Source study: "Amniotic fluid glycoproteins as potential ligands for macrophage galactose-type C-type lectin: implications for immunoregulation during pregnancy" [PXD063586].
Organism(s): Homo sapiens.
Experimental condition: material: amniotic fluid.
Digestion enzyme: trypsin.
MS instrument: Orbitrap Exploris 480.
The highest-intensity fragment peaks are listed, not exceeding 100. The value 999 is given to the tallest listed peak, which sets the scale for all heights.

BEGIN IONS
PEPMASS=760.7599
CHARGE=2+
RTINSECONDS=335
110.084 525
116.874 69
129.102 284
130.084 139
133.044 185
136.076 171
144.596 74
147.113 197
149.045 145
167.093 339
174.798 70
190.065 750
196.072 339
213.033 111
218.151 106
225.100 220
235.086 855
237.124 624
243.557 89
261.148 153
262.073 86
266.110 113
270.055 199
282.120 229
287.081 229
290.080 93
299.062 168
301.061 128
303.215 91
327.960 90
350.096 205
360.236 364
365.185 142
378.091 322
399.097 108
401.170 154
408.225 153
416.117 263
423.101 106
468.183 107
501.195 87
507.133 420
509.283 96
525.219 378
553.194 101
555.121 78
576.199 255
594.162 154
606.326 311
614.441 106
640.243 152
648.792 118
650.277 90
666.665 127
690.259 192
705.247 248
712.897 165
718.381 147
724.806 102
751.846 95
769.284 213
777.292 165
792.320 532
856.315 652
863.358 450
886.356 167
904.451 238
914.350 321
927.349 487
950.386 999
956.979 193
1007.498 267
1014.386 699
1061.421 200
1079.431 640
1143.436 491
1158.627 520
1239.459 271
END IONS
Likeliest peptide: [Carbamidomethyl]-C[Carbamidomethyl]C[Carbamidomethyl]ESASEDC[Carbamidomethyl]M[Oxidation]AK, probable
Modifications: carbamidomethylation on the N-terminus, carbamidomethylation on C1, carbamidomethylation on C2, carbamidomethylation on C9 and oxidation on M10; Chemical formula: C54H89N17O26S4; Calculated monoisotopic mass: 1519.5048 Da; Share of listed intensity explained: 46%; Bond coverage: 10 of 11; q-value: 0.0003; Order not fixed by the main ion series: C1-C2
Identified fragments:
ion	m/z
y1-H2O	129.102
y1-NH3	130.084
imm. C(cam)	133.044
y1	147.113
a1	190.065
y2	218.151
a2	350.096
y3	365.185
b2	378.091
int DC[Carbamidomethyl]M[Oxidation]	423.101
b3	507.133
y4	525.219
b4	594.162
y5	640.243
y6	769.284
y7-CH4SO	792.320
y7	856.315
y8-CH4SO	863.358
y8	927.349
y9-CH4SO	950.386
y9	1014.386
y10-CH4SO	1079.431
y10	1143.436
y11-CH4SO	1239.459